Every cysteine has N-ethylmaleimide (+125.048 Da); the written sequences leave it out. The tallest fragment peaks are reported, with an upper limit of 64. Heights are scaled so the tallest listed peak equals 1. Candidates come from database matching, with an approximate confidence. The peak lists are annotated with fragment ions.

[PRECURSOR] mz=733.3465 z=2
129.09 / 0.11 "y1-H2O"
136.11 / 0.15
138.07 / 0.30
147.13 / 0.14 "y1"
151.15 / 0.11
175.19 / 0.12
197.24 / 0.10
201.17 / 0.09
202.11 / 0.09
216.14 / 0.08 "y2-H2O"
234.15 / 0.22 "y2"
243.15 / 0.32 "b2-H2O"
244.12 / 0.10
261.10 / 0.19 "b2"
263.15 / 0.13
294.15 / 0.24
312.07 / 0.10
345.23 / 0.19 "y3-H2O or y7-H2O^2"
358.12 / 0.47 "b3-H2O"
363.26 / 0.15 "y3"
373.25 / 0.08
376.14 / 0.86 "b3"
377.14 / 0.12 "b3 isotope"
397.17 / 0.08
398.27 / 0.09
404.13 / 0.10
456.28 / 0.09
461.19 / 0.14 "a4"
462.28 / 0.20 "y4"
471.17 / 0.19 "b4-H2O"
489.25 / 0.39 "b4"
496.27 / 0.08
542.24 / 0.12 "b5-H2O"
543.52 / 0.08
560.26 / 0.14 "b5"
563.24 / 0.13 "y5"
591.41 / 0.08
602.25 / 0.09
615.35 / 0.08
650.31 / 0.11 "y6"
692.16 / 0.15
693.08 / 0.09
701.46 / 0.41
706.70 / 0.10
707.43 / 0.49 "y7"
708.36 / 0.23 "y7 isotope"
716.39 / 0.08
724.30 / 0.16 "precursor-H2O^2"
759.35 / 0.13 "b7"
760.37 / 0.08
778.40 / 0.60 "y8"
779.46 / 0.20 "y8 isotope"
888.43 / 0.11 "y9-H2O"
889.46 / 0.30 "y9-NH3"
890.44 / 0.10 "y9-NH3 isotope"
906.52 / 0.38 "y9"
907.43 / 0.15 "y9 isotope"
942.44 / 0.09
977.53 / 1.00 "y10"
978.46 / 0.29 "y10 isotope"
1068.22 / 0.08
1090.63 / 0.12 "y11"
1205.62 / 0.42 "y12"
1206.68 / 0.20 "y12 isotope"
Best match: [Acetyl]-AM[Oxidation]DLAQAGSTVESK
Match confidence: about even, 55%
Measured neutral mass: 1464.678 Da

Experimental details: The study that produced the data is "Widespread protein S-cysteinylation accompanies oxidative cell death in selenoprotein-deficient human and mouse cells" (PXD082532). Species listed for the study: Homo sapiens and Mus musculus. Sample details: extract: in-gel tryptic digest. Proteolysis was carried out with trypsin. Spectra were acquired by HCD fragmentation; the instrument was Orbitrap Fusion Lumos. Fragment m/z values are accurate only to about 0.5.